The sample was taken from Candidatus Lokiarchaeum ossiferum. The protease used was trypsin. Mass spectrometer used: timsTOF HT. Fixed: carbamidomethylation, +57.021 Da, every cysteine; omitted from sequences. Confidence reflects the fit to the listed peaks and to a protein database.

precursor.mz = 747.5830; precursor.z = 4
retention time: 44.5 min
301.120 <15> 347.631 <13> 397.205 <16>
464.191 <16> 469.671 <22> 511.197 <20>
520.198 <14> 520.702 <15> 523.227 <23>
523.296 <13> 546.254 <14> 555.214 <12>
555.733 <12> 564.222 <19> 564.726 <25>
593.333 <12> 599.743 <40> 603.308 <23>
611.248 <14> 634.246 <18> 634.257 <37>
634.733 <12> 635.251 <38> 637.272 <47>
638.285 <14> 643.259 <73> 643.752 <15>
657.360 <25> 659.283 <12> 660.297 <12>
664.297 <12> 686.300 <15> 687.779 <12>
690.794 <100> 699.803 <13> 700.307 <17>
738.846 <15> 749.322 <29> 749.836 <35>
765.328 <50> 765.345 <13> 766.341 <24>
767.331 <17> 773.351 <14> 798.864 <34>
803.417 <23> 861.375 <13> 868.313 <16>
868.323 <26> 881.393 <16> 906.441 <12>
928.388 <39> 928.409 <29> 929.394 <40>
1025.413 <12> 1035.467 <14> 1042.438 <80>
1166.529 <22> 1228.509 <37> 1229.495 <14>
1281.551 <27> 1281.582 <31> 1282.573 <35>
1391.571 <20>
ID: HHCGM(+15.99)GTASTAASIVVYWNYQNSTCR
Certainty: strong, 85%
Could also be: HH(+15.99)CGMGTASTAASIVVYWNYQNSTCR (very weak, 5%); H(+15.99)HCGMGTASTAASIVVYWNYQNSTCR (very weak, 5%)
Modifications: oxidation on M5; Elemental formula: C125H187N39O41S3; Calculated mass: 2986.2909 Da; Precursor mass error: +4.0 ppm; Intensity explained: 52%; Protein match: Protease 1 (P15636); Residues: 261-286; Observed mass: 2986.303 Da
Fragment ions under the best match: int. YWN 464.191, y4 523.227, b11-H2O(2+) 555.214, b11(2+) 564.222, b11(2+) isotope 564.726, b12(2+) 599.743, b13-H2O(2+) 634.246, y5 637.272, b13(2+) 643.259, y10-NH3(2+) 687.779, b14-H2O(2+) 690.794, b14(2+) 699.803, b14(2+) isotope 700.307, b15(2+) 749.322, y6 765.328, b16(2+) 798.864, b8 868.323, y7 928.388, y7 isotope 929.394, y8-NH3 1025.413, y8 1042.438, y21-NH3(2+) 1166.529, y9 1228.509, y10 1391.571